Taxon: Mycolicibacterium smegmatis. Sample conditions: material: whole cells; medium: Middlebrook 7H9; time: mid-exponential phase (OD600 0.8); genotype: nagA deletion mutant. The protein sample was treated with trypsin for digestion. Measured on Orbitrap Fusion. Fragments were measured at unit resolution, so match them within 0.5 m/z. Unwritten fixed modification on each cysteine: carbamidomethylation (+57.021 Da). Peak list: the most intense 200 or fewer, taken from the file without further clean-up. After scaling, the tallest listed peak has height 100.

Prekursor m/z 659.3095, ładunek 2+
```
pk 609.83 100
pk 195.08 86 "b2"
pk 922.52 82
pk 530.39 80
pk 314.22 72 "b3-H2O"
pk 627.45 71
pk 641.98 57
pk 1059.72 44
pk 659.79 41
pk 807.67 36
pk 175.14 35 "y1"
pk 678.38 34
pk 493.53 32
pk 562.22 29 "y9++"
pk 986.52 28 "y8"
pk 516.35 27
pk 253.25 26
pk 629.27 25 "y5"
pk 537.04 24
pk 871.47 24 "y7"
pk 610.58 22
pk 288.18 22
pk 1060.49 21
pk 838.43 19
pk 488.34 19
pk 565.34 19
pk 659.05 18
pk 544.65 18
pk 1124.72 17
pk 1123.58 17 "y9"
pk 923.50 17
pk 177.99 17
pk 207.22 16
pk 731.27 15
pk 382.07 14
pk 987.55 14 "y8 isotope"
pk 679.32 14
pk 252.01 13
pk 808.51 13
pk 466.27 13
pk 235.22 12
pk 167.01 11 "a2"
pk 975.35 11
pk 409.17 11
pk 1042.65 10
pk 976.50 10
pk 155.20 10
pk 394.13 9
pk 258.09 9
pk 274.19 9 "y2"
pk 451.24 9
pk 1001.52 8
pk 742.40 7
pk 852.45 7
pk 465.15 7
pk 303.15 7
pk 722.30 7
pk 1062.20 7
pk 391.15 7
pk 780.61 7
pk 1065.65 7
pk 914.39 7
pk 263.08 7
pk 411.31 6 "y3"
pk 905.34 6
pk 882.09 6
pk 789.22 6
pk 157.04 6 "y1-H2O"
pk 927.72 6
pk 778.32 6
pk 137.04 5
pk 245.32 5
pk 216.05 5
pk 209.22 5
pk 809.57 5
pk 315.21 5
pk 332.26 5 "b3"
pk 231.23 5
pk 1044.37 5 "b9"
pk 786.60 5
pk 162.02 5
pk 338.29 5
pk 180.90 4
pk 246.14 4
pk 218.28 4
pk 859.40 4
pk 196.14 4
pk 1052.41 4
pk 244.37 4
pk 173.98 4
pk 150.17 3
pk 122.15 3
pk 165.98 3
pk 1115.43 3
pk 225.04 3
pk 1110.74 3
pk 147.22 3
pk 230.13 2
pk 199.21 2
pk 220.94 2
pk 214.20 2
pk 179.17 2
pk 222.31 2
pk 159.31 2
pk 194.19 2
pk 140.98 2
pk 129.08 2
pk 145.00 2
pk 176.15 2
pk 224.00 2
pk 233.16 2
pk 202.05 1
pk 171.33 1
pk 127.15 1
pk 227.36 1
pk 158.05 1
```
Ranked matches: {"GHHDELAM(ox)HVR": 0.99}
Modified residues: oxidation on M8
Protein: 3-oxoadipate enol-lactone hydrolase/4-carboxymuconolactone decarboxylase (MSMEI_2542, I7FBV6)
Protein positions: 74-84
Protein's organism: Mycolicibacterium smegmatis